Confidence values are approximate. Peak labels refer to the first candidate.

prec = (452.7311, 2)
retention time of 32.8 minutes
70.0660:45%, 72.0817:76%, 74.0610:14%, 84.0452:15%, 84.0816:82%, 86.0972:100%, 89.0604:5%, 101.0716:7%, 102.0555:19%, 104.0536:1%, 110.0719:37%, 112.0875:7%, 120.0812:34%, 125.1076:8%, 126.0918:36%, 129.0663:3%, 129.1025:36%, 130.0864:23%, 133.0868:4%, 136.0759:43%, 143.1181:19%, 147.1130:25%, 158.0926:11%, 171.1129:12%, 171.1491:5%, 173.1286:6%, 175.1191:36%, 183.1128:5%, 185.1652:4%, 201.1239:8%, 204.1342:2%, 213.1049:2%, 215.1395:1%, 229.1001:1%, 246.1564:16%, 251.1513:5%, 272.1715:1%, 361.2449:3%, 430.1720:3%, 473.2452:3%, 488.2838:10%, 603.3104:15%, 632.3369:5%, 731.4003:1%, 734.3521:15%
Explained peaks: 86.0972 [imm. L/I] | 175.1191 [y1] | 143.1181 [a2] | 102.0555 [imm. E] | 246.1564 [y2] | 84.0452 [imm. E-H2O] | 603.3104 [y5] | 734.3521 [y6] | 171.1129 [b2] | 158.0926 [y1-NH3] | 488.2838 [y4] | 112.0875 [imm. R-NH3] | 104.0536 [imm. M]
Proposed peptides:
* LGMDLEAR 0.99
Elemental formula: C37H65N11O13S
Cleavages seen: 5 of 7
Neutral mass: 903.448 Da
Specificity: one end was not made by the enzyme
Order not shown by the fragments: L1-G2, L5-E6

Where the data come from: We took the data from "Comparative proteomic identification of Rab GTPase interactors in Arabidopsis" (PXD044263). Material from Arabidopsis thaliana was analysed. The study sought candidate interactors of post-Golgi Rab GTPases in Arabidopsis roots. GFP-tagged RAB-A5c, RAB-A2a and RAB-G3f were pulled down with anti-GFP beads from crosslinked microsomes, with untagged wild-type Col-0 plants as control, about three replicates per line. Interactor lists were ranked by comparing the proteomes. Sample details: strain: Col-0; material: roots; treatment: naphthyl acetic acid; dose: 5 µM; time: 3 days after treatment (17 days growth); medium: 0.3x Murashige and Skoog, 1% sucrose, liquid; extract: anti-GFP co-immunoprecipitation of crosslinked microsomes. Enzyme: trypsin. Data acquired on Q Exactive.